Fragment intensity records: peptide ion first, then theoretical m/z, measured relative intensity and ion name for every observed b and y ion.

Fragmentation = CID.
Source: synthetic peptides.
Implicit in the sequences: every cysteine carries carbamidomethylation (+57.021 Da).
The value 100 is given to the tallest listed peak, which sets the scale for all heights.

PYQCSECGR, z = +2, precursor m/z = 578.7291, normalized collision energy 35
175.119; 5 y1
232.140; 7 y2
261.110; 30 y4^2
261.123; 30 b2
389.182; 32 b3
392.171; 22 y3
448.671; 10 y7^2
521.214; 23 y4
530.203; 27 y8^2
549.213; 24 b4
608.246; 40 y5
636.245; 8 b5
765.287; 11 b6
768.276; 78 y6
896.335; 100 y7
925.318; 3 b7
982.339; 3 b8
1059.398; 19 y8

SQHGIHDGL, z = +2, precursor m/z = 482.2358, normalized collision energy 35
189.123; 3 y2
216.098; 23 b2
221.108; 1 y4^2
262.135; 1 b5^2
277.650; 1 y5^2
304.150; 8 y3
306.161; 1 y6^2
330.664; 11 b6^2
353.157; 16 b3
374.690; 100 y7^2
388.178; 56 b7^2
410.178; 6 b4
416.688; 44 b8^2
438.720; 3 y8^2
441.209; 27 y4
523.262; 17 b5
554.293; 6 y5
611.315; 53 y6
660.321; 29 b6
748.374; 81 y7
775.348; 4 b7
832.370; 2 b8
876.432; 1 y8

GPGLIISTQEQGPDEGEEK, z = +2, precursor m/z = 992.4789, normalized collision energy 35
325.187; 5 b4
405.198; 1 y3
438.271; 21 b5
462.219; 16 y4
551.355; 26 b6
559.236; 1 y10^2
591.262; 31 y5
623.265; 2 y11^2
638.387; 8 b7
673.789; 1 y12^2
706.289; 5 y6
717.305; 3 y13^2
739.435; 4 b8
803.342; 31 y7
830.389; 7 y15^2
860.363; 86 y8
867.493; 12 b9
915.442; 3 y17^2
963.968; 4 y18^2
996.536; 1 b10
1117.464; 39 y10
1124.595; 29 b11
1181.616; 28 b12
1245.523; 15 y11
1278.669; 2 b13
1346.571; 37 y12
1393.696; 26 b14
1433.603; 100 y13
1522.738; 20 b15
1546.687; 67 y14
1579.760; 2 b16
1659.771; 20 y15
1708.802; 8 b17
1829.876; 2 y17
1837.845; 5 b18